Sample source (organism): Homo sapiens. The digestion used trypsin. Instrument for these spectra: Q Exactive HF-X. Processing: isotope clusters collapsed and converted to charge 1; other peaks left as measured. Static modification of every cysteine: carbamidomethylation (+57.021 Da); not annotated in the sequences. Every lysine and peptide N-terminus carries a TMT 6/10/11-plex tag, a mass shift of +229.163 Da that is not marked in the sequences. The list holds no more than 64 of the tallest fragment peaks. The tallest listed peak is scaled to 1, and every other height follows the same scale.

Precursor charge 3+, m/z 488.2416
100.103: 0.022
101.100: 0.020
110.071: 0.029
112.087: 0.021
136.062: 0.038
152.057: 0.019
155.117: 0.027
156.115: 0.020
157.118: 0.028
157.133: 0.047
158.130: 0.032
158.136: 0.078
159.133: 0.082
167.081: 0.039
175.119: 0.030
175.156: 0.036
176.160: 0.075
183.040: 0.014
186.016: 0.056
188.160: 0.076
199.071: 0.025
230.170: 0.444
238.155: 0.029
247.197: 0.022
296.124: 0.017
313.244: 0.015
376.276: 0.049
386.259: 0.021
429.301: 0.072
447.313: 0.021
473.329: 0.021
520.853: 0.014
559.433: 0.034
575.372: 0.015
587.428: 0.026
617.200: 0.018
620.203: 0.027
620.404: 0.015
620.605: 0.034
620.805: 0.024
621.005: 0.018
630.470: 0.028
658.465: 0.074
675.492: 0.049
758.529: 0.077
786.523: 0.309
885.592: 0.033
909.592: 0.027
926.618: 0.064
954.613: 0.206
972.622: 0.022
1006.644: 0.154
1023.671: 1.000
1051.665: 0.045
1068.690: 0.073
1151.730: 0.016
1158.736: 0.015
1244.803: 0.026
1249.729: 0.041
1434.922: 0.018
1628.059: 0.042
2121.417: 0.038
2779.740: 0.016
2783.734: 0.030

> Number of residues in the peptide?
Peptide length = 8 residues.

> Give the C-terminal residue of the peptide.
Serine (S).

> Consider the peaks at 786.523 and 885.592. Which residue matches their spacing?
The gap comes to 99.069. The residue that fits is valine (V), residue mass 99.068.

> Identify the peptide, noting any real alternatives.
KAQVS(+79.97)PQS(+79.97)
Posterior probability: 0.99

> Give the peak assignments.
186.016 y1, 230.170 cleaved tag, 559.433 a1, 587.428 b1, 630.470 a2, 658.465 b2, 758.529 a3, 786.523 b3, 885.592 b4, 954.613 b5-H3PO4, 1051.665 b6-H3PO4

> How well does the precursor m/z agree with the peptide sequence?
The deviation from the calculated m/z of 488.2418 is -0.4 ppm.

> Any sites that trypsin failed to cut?
n = 1; after K1.

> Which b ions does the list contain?
b1, b2, b3 and b4.

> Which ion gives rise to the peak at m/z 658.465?
The peak at m/z 658.465 is assigned to b2, which represents the first 2 residues (KA), charge 1+.